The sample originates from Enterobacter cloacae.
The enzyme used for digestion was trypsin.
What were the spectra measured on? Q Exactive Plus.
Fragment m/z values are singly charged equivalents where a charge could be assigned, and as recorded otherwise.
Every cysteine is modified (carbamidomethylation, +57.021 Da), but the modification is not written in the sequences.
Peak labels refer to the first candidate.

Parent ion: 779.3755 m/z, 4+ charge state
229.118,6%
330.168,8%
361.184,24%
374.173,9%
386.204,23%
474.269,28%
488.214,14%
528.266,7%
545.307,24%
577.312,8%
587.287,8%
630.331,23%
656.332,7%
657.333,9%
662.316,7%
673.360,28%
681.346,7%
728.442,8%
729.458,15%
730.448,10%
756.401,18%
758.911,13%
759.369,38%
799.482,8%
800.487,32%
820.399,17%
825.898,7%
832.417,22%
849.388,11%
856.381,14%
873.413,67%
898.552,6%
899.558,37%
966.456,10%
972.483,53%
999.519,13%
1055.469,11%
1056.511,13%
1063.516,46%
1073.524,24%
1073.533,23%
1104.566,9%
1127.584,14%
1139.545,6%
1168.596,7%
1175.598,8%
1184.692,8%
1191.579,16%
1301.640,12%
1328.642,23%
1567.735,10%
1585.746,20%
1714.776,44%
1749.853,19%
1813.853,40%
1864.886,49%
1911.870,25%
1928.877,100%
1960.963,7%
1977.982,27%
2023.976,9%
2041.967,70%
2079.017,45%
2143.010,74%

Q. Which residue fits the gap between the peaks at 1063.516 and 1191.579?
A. The match is glutamine (Q): gap 128.063, residue mass 128.059.

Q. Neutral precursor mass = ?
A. The neutral mass is 3113.473 Da, from (m/z − 1.00728) × 4.

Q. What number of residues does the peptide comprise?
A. 27 amino acid residues.

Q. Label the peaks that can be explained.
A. 361.184 y3; 474.269 y4; 545.307 y5; 673.360 y6; 820.399 y7; 1063.516 y10; 1191.579 y11; 1328.642 y12; 1585.746 y14; 1714.776 y15; 1813.853 y16; 1928.877 y17; 2041.967 y18; 2143.010 y19; 386.204 b3; 630.331 b5; 759.369 b6; 873.413 b7; 972.483 b8; 1073.524 b9; 1301.640 b11; 656.332 y6-NH3; 756.401 y7-CH4SO; 999.519 y10-CH4SO; 1127.584 y11-CH4SO; 587.287 y11-H2O²⁺; 1567.735 y14-H2O; 849.388 y15-NH3²⁺; 1749.853 y16-CH4SO; 1864.886 y17-CH4SO; 1911.870 y17-NH3; 2023.976 y18-H2O; 2079.017 y19-CH4SO; 856.381 b7-NH3; 1056.511 b9-NH3; 528.266 b9-H2O²⁺; 1168.596 b10-H2O; 1139.545 b20-NH3²⁺; 229.118 internal LD; 330.168 internal TLD; 374.173 internal EPF; 488.214 internal PFEN

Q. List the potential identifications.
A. KQEPFENVTLDVEEQHQGSVM(+15.99)QALGER [99%]

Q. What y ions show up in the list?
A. y3, y4, y5, y6, y7, y10, y11, y12, y14, y15, y16, y17, y18 and y19.

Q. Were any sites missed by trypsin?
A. 1: after K1.